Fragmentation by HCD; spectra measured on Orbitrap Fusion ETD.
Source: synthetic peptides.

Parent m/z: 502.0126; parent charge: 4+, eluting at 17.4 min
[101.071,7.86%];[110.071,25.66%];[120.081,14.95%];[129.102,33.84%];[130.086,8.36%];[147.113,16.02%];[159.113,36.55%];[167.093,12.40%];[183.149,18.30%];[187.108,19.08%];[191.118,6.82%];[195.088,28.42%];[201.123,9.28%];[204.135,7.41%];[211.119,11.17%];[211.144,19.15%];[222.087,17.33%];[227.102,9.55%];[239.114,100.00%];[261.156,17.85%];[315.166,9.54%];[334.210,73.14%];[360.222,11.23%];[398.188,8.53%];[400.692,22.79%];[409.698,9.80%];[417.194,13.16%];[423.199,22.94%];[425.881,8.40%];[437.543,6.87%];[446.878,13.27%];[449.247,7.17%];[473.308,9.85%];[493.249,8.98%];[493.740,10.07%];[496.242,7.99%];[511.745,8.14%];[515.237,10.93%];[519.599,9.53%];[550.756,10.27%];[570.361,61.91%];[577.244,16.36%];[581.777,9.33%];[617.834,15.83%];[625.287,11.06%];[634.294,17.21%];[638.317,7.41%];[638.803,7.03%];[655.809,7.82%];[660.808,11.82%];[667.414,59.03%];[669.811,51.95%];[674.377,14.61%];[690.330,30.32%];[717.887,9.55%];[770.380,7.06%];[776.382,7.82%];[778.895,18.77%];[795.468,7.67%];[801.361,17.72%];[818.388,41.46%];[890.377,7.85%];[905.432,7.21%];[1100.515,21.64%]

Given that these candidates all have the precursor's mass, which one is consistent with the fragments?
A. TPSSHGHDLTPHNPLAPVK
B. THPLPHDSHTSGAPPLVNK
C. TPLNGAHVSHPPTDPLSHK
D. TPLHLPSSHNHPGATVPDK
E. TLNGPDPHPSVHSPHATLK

B.

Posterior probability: 99%
Peaks accounted for:
147.113	y1
261.156	y2
360.222	y3
473.308	y4
570.361	y5
667.414	y6
334.210	y6++
795.468	y8
778.895	y15++
519.599	y15+++
239.114	b2
449.247	b4
511.745	b9++
634.294	b12++
423.199	b12+++
669.811	b13++
446.878	b13+++
129.102	y1-H2O
130.086	y1-NH3
770.380	y15-NH3++
625.287	b12-H2O++
660.808	b13-H2O++
211.119	a2
183.149	int PL-CO
211.144	int PL
110.071	immonium H